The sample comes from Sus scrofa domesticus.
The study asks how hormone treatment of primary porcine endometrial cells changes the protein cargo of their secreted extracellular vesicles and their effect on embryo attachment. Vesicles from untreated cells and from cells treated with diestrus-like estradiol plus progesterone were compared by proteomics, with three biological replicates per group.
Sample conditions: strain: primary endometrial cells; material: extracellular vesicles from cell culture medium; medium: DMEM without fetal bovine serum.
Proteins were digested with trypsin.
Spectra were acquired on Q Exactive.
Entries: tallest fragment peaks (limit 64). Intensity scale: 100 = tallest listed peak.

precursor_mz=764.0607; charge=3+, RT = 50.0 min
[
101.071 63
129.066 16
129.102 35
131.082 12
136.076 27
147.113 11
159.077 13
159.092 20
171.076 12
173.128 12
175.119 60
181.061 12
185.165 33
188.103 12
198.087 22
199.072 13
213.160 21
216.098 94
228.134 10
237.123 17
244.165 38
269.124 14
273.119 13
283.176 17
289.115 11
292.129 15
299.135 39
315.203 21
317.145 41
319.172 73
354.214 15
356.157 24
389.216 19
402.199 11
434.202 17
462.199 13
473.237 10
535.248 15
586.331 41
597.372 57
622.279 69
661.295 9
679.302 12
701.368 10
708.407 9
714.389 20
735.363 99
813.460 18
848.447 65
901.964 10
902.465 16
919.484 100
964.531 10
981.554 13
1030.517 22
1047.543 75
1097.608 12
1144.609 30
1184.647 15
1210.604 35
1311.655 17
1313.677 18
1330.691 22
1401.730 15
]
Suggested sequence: ASQSVSSELAWYQQQPGKAPK
Estimated probability: 90%
Elemental formula: C101H156N28O33
Theoretical neutral mass: 2289.1390 Da
Mass error: +9.3 ppm
Bonds covered: 10 of 20
Neutral mass: 2289.160 Da
Ions assigned:
  147.113 y1 +K
  244.165 y2 +P
  315.203 y3 +A
  597.372 y6 +PGK
  981.554 y9 +QQQ
  1144.609 y10 +Y
  1330.691 y11 +W
  1401.730 y12 +A
  701.368 y12++
  159.077 b2 +AS
  473.237 b5 +QSV
  129.102 y1-H2O
  708.407 y7-NH3
  1313.677 y11-NH3
  269.124 b3-H2O
  356.157 b4-H2O
  131.082 a2
  283.176 int. PGK
  354.214 int. PGKA
  402.199 int. SQSV
  101.071 immonium Q
  136.076 immonium Y
  159.092 immonium W
Another precursor seems to contribute: TNTYQAILSTDGSR/2 at m/z 763.88, with y1 175.119, b2 216.098, b3 317.145, y3 319.172, y4 434.202, y5 535.248, y6 622.279, b6 679.302, y7 735.363, y8 848.447, y9 919.484, y10 1047.543, y11 1210.604, y12 1311.655